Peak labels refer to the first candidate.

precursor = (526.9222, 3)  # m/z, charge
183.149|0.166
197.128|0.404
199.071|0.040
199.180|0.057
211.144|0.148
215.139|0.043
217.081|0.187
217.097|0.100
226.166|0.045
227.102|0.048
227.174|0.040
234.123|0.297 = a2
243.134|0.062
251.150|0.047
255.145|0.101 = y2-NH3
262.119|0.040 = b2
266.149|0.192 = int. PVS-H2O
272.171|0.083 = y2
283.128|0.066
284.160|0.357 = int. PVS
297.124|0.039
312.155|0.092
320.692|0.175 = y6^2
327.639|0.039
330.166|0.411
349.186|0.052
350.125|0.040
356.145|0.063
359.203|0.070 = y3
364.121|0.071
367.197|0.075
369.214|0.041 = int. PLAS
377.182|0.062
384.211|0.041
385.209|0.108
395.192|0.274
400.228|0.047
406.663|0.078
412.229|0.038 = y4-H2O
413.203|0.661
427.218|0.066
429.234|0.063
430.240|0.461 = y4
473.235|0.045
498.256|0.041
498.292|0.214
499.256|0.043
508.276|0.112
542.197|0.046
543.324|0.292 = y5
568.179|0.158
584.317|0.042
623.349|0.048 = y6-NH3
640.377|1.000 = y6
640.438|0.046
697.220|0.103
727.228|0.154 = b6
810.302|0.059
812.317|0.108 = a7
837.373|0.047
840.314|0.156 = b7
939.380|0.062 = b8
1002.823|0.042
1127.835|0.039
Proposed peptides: {"NFPVSELVPLASPR, carrying an iron(III) ion in place of three protons (+52.911 Da) at an undetermined site": "90%"}

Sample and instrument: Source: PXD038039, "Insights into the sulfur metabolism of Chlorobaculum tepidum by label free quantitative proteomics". Source organism: Chlorobaculum tepidum TLS. Conditions of this sample: material: whole cell lysate; time: 40 hours post incubation. The protein sample was treated with trypsin for digestion. Frag. method: HCD.